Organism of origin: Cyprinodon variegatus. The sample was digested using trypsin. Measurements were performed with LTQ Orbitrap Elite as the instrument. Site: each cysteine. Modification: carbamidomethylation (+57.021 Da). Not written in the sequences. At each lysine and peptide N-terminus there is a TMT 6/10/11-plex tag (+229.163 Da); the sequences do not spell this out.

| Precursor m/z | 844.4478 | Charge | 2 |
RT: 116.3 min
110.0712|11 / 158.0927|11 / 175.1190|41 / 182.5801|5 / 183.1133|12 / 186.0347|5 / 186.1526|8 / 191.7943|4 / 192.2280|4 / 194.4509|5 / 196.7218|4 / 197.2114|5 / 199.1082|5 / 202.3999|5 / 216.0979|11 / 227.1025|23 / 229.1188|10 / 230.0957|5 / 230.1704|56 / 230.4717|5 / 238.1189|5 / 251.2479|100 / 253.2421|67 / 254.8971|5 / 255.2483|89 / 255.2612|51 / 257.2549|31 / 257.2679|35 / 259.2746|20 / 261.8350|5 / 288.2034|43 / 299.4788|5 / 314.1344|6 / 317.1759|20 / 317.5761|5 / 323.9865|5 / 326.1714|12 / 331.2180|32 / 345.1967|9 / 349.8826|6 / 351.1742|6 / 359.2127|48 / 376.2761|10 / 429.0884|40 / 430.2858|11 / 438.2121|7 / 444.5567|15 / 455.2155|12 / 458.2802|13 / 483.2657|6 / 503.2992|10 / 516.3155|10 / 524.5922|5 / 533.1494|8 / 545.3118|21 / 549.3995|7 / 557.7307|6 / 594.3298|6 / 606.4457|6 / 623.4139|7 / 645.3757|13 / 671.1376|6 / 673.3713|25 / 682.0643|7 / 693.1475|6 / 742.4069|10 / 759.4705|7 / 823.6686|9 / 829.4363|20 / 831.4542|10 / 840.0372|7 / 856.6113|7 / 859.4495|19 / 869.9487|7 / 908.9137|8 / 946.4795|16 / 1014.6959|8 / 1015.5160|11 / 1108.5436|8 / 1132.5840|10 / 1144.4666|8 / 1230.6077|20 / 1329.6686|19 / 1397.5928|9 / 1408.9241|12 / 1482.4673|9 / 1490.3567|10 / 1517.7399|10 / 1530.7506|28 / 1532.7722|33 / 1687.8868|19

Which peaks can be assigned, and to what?
230.1704 -> intact tag | 359.2127 -> b1 | 288.2034 -> y2 | 175.1190 -> y1 | 331.2180 -> a1 | 673.3713 -> b4 | 545.3118 -> b3 | 1230.6077 -> y10 | 829.4363 -> y7 | 1687.8868 -> precursor | 859.4495 -> b5 | 1329.6686 -> y11 | 946.4795 -> b6 | 645.3757 -> a4 | 458.2802 -> b2 | 455.2155 -> int. PEVE | 326.1714 -> int. PEV | 158.0927 -> y1-NH3 | 430.2858 -> a2 | 1015.5160 -> y8 | 831.4542 -> a5 | 516.3155 -> y4 | 742.4069 -> y6 | 314.1344 -> int. SPE

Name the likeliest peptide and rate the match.
  EVSQWSPEVEIR [99%]

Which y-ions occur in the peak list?
y1, y2, y4, y6, y7, y8, y10 and y11.

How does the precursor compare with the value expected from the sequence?
Theoretical m/z = 844.4463, thus error = +1.8 ppm.

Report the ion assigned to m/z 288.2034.
m/z 288.2034 is labelled y2, which refers to the last 2 residues (IR), charge 1+.

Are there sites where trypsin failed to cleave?
Zero.